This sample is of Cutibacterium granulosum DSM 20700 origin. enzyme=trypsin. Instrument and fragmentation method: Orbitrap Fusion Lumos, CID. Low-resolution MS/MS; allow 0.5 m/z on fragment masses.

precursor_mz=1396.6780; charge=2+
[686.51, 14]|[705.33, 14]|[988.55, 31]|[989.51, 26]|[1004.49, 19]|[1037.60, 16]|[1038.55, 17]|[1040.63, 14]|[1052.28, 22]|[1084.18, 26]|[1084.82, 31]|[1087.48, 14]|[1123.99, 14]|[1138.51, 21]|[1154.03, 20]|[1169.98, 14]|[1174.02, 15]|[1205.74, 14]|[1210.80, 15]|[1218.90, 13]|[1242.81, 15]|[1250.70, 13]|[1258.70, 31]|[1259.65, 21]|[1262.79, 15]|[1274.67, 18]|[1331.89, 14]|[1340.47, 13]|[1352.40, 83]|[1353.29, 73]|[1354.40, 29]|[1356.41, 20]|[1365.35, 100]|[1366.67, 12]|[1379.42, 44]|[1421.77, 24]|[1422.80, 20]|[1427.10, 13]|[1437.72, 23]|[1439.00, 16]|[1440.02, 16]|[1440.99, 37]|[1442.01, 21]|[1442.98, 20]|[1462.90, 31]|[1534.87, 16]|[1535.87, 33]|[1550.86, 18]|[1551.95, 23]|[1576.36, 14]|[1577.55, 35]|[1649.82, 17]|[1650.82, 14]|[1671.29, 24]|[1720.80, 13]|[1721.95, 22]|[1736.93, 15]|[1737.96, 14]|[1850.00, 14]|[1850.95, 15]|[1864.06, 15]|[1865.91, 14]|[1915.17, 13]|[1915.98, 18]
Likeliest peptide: LGVIGAN[Deamidated]GM[Oxidation]IEADIYGNVNSTHVMGSR
Confidence in the match: 55%
Other possibilities: LGVIGAN[Deamidated]GMIEADIYGNVNSTHVM[Oxidation]GSR, 10%; LGVIGANGM[Oxidation]IEADIYGN[Deamidated]VNSTHVMGSR, 5%
Localization is not certain.
Labelled peaks for the leading candidate:
686.51  y6
988.55  y9
1084.18  y20++
1087.48  y10
1205.74  y23++
1258.70  y12 or b13
1340.47  y26++
1421.77  y13
1422.80  y13 M+1
1534.87  y14 or b15
1649.82  y15
1650.82  y15 M+1
1720.80  y16
1850.00  y17
1850.95  y17 M+1